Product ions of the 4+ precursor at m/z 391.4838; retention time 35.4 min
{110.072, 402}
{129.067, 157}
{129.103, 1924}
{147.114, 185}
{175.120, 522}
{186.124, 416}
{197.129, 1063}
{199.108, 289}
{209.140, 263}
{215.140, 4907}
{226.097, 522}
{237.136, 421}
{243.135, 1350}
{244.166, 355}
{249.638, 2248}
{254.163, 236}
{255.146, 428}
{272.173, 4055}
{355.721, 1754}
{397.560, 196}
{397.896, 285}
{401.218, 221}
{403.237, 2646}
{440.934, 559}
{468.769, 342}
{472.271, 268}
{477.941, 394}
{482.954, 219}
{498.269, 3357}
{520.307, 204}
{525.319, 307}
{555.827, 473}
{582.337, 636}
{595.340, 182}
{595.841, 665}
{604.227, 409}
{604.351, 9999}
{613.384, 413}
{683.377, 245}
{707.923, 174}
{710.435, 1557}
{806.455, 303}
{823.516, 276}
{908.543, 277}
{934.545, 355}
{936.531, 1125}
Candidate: IELPARVTGKPEPR (99%)
Mods: none | Chemical formula: C69H119N21O20 | Calculated monoisotopic mass: 1561.8940 Da | Backbone bonds with an ion: 8 of 13 | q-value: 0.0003 | From protein: Titin (TTN, A0ABM5EUM0) | Position in protein: 15780-15793 | Taxon: Pogona vitticeps | Precursor neutral mass: 1561.906 Da | Residues whose order the peaks leave open: I1-E2, R6-K10
Fragment assignments: 175.120 [y1]; 272.173 [y2]; 401.218 [y3]; 498.269 [y4]; 249.638 [y4^2]; 520.307 [y9^2]; 555.827 [y10^2]; 604.351 [y11^2]; 403.237 [y11^3]; 440.934 [y12^3]; 243.135 [b2]; 254.163 [y2-H2O]; 255.146 [y2-NH3]; 595.340 [y11-H2O^2]; 595.841 [y11-NH3^2]; 215.140 [a2]; 186.124 [internal-GK]; 525.319 [internal-PARVT]; 582.337 [internal-PARVTG]

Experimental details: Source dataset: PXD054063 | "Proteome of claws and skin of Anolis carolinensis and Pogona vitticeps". The study's record names Anolis carolinensis and Pogona vitticeps. Recorded for this sample: material: back skin. Proteins were digested with trypsin. Fragmentation was carried out by HCD, with Orbitrap Exploris 480 as the instrument.